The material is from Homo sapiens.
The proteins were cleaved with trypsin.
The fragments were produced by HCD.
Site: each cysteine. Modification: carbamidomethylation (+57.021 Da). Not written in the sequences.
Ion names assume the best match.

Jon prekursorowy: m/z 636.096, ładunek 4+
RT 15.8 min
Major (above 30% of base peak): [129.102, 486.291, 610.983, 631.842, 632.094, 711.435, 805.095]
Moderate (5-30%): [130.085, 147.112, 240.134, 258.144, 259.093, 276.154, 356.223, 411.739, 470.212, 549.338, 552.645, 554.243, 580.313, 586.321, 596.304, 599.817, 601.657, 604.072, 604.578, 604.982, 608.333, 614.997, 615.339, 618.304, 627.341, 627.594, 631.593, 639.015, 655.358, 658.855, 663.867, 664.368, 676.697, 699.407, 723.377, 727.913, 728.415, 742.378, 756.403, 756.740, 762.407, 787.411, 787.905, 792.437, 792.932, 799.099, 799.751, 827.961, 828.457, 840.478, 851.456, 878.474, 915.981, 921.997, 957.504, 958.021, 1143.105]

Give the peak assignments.
147.112: y1 +K, 276.154: y2 +E, 486.291: y4 +PL, 711.435: y6 +PK, 356.223: y6++, 840.478: y7 +E, 663.867: y11++, 727.913: y12++ +K, 792.437: y13++ +E, 827.961: y14++ +A, 878.474: y15++ +T, 921.997: y16++ +S, 614.997: y16+++, 957.504: y17++ +A, 1143.105: y20++ +EEL, 762.407: y20+++, 805.095: y21+++ +K, 604.072: y21++++, 129.102: b2++ +KK, 258.144: b4++ +EE, 699.407: b6 +LA, 608.333: b11++, 658.855: b12++ +T, 723.377: b13++ +E, 787.411: b14++ +Q, 851.456: b15++ +K, 915.981: b16++ +E, 610.983: b16+++, 799.099: b21+++, 130.085: y1-NH3, 411.739: y7-H2O++, 655.358: y11-NH3++, 599.817: b11-NH3++, 631.593: precursor-H2O++++, 631.842: precursor-NH3++++, 259.093: internal EE, 632.094: precursor-NH3++++ isotope, 664.368: y11++ isotope, 728.415: y12++ isotope, 787.905: b14++ isotope

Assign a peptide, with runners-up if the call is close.
KKEELASTAEKTEQKEPKPLEK
Conf.: 0.99